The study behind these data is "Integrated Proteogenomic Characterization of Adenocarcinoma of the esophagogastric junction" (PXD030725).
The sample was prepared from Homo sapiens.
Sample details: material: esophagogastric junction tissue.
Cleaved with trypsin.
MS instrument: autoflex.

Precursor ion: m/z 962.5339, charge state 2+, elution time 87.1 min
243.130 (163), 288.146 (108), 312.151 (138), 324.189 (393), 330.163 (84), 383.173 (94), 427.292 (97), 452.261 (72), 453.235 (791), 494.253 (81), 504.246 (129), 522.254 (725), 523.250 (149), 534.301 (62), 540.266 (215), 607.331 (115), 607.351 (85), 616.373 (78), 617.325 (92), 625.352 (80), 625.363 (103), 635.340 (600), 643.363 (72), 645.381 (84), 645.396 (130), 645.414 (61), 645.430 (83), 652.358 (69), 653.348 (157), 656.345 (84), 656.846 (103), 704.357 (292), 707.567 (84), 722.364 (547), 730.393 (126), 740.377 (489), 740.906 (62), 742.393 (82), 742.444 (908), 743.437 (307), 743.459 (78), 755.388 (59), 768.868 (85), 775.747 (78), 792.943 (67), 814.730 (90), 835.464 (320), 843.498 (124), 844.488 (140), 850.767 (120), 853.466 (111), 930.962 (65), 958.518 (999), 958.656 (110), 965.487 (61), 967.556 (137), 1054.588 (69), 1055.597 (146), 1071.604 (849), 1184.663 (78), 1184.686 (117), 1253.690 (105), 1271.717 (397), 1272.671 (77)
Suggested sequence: C[Carbamidomethyl]QLPALGLLQDIKDALR
Confidence in the match: low, 45%
Could also be: LSAASRVVSRAAVHC[Carbamidomethyl]ALR, very low, 20%
Peak labels, taking the likeliest candidate: b7-H2O at 722.36, b7 at 740.38, b8 at 853.47, y8 at 958.52, y9-NH3 at 1054.59, y9 at 1071.60, y10 at 1184.69